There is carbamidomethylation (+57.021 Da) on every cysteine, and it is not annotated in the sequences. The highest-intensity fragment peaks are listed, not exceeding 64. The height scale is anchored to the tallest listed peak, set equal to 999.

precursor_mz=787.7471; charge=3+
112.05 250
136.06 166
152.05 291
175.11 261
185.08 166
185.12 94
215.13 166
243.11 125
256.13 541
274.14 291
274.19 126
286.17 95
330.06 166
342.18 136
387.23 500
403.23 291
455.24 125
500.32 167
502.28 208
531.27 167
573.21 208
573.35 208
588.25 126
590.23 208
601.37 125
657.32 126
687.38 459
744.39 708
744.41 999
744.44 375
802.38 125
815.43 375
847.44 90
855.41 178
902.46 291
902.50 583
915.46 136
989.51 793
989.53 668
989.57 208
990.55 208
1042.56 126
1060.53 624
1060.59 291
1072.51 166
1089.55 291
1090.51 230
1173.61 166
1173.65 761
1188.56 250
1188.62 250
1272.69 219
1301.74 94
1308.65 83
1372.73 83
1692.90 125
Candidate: TTALLTDMNQVLASSAGNAVEVR
Certainty: 0.99
PTMs: none | Chemical formula: C98H169N29O36S | Calculated monoisotopic mass: 2360.2006 Da | Error: +8.0 ppm | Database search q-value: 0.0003 | Protein match: Thymidine phosphorylase (deoA, Q8XB35) | Organism: Escherichia coli | Observed mass: 2360.219 Da
Labelled peaks: 274.19 (y2), 403.23 (y3), 573.35 (y5), 687.38 (y6), 744.39 (y7), 815.43 (y8), 902.46 (y9), 989.51 (y10), 1060.53 (y11), 1173.61 (y12), 1272.69 (y13), 274.14 (b3), 387.23 (b4), 601.37 (b6), 1372.73 (b13), 256.13 (b3-H2O), 1072.51 (b10-NH3), 243.11 (AGN internal)

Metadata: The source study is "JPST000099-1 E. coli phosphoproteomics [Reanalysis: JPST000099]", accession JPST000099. The sample under study is from Escherichia coli. The proteins had been digested by trypsin. The spectra were recorded on TripleTOF 5600.